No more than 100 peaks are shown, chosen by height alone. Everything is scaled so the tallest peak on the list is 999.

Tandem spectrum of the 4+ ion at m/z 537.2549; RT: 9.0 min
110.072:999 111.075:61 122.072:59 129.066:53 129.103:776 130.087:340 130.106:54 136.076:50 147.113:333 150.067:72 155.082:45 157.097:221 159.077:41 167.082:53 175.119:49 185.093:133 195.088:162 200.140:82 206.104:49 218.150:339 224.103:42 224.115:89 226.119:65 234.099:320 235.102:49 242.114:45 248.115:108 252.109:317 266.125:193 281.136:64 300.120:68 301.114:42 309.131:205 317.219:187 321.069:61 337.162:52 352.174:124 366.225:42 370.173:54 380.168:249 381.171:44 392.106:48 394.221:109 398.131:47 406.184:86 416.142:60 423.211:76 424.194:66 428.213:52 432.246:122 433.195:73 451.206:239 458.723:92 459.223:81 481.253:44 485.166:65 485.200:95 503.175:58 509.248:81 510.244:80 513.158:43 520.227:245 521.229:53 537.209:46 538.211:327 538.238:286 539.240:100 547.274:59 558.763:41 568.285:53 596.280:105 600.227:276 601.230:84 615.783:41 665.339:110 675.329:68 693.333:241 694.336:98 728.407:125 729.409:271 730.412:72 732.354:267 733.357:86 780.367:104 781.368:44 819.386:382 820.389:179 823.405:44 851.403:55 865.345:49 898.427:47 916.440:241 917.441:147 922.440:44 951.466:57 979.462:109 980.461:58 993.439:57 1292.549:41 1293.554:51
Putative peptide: GGHGAASPSDKGAHPSGGADDVAK (high, 99%)
PTMs: none
Chemical formula: C87H136N30O34
Calculated mass: 2144.9835 Da
Precursor error: +3.2 ppm
Intensity explained: 67%
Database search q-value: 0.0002
Observed mass: 2144.990 Da
Residues the ladder does not order: G1-H3, S7-H14, G18-A19
Marked peaks: y1 = 147.113, y2 = 218.150, y3 = 317.219, y4 = 432.246, y5 = 547.274, y7 = 675.329, y8 = 732.354, y9 = 819.386, y10 = 916.440, y10^2+ = 458.723, b3 = 252.109, b4 = 309.131, b5 = 380.168, b6 = 451.206, b14^2+ = 615.783, y1-18 = 129.103, y1-17 = 130.087, y2-18 = 200.140, y10-18 = 898.427, b3-18 = 234.099, b6-18 = 433.195, b7-18 = 520.227, a3 = 224.115, a4 = 281.136, a5 = 352.174, a6 = 423.211, GA internal = 129.066, SP-28 internal = 157.097, AS internal = 159.077, SP-18 internal = 167.082, SP internal = 185.093, GH internal = 195.088, PSG-18 internal = 224.103, PSG internal = 242.114, HGA internal = 266.125, PSD internal = 300.120, GGAD internal = 301.114, HGAA internal = 337.162, PSGGA internal = 370.173, KGAH internal = 394.221, PSDK internal = 428.213, PSGGAD internal = 485.200, imm H = 110.072, imm H isotope = 111.075, y1-18 isotope = 130.106, b3-18 isotope = 235.102, b5 isotope = 381.171, y10^2+ isotope = 459.223, b7-18 isotope = 521.229, y8 isotope = 733.357, y9 isotope = 820.389, y10 isotope = 917.441

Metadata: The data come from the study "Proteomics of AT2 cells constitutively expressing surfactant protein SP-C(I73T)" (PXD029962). The sample analysed here came from Mus musculus. The sample: strain: C57BL/6J; material: isolated lung alveolar type 2 cells; genotype: Sftpc I73T knock-in with Emc3 deletion in AT2 cells (I73T/CreERT;Emc3 flox/flox). Proteins were proteolysed with trypsin. The fragmentation method was HCD, and the measurements were made on Q Exactive HF.